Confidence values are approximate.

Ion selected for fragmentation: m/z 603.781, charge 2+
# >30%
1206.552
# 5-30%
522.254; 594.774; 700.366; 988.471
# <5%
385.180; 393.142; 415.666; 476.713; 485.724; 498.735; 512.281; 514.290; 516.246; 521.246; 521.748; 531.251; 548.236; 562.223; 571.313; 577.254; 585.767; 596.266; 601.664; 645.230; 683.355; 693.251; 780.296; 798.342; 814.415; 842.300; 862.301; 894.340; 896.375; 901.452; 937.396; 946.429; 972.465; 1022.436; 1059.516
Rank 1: LAKNSGENSSAE
Assignment confidence: confident, 99%
PTMs: none; Formula: C47H79N15O22; Theoretical neutral mass: 1205.5524 Da; Bond coverage: 10 of 11; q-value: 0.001; Protein: SRF-dependent transcription regulation-associated protein (C03H5.3, O16657); Location: 59-70; Taxon: Caenorhabditis elegans; Measured neutral mass: 1205.547 Da; Specificity: one end was not made by the enzyme
Ions assigned:
  780.296 y8
  894.340 y9
  1022.436 y10
  514.290 b5
  571.313 b6
  700.366 b7
  814.415 b8
  901.452 b9
  988.471 b10
  1059.516 b11
  485.724 b10-H2O++
  521.246 b11-H2O++
  521.748 b11-NH3++
  594.774 precursor-H2O++
  1206.552 precursor

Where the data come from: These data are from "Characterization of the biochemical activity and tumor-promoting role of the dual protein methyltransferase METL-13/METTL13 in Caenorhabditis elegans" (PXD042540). The material is from Caenorhabditis elegans. Peptides were produced with Glu-C as the protease.